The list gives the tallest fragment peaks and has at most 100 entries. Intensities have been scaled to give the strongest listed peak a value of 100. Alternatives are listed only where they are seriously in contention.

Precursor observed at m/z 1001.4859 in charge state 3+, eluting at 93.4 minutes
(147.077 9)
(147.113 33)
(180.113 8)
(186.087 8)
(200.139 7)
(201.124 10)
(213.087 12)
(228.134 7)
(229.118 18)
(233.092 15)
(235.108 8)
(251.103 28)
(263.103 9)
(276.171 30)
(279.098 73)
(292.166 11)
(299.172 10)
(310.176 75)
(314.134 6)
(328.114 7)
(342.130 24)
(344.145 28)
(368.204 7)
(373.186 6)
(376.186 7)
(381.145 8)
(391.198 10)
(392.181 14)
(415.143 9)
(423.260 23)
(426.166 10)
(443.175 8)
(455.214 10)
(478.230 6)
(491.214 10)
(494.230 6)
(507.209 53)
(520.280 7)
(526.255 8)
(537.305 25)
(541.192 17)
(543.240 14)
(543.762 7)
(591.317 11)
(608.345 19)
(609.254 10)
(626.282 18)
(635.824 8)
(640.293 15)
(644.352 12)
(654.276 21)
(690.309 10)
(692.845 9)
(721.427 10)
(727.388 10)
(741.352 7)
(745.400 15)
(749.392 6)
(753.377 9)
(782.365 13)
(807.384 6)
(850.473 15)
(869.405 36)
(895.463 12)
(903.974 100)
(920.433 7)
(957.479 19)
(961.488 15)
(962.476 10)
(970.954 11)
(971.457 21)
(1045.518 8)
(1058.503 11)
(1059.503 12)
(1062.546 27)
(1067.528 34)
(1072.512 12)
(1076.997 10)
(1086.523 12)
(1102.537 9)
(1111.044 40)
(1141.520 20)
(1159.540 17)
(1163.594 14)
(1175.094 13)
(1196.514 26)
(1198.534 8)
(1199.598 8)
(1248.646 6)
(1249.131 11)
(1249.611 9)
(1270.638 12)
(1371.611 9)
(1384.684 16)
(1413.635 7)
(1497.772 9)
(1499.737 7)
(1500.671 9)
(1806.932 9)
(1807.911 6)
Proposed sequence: YDLDFKSPDDPNRYITPDELANLYK
Conf.: 0.99
Next best: none close
Modifications: none; Molecular formula: C136H200N32O45; Theoretical neutral mass: 3001.4345 Da; Precursor error: +0.4 ppm; Intensity explained: 75%; Bond coverage: 17 of 24; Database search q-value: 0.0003; Order not shown by the fragments: Y1-D2, P8-D9, P11-I15, P17-D18
Identified fragments: y2-NH3++ (147.08), y1+ (147.11), int(AN) (186.09), int(NL-CO) (200.14), int(DL-CO) (201.12), int(PD) (213.09), int(NL) (228.13), int(DL) (229.12), int(DF-CO) (235.11), a2+ (251.10), int(DF) (263.10), int(FK) (276.17), b2+ (279.10), y2-H2O+ (292.17), int(LAN) (299.17), y2+ (310.18), int(TPD) (314.13), int(PDD) (328.11), int(PDE) (342.13), int(DLD) (344.15), int(PNR) (368.20), int(LDF) (376.19), int(DFK) (391.20), b3+ (392.18), y3+ (423.26), int(TPDE) (443.18), int(PDEL) (455.21), int(DFKS) (478.23), int(DLDF) (491.21), b4+ (507.21), y4-NH3+ (520.28), int(PDELA) (526.26), y4+ (537.31), y5-NH3+ (591.32), y5+ (608.35), a5+ (626.28), int(PDELAN) (640.29), int(PNRYI) (644.35), b5+ (654.28), y6+ (721.43), int(PNRYIT) (745.40), b6+ (782.37), y7+ (850.47), b7+ (869.41), y15-NH3++ (895.46), y15++ (903.97), b15++ (920.43), y16++ (961.49), b16++ (970.95), b16++ isotope (971.46), y9-NH3+ (1045.52), y9+ (1062.55), y18++ (1067.53), b18++ (1077.00), y19-NH3++ (1102.54), y19++ (1111.04), b19++ (1141.52), y10+ (1163.59), y20++ (1175.09), b10+ (1196.51), y15+ (1806.93)

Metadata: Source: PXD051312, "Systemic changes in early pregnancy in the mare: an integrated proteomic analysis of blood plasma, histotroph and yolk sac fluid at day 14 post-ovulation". Organism of origin: Equus caballus. For digestion, trypsin was used. Method used for fragmentation: HCD.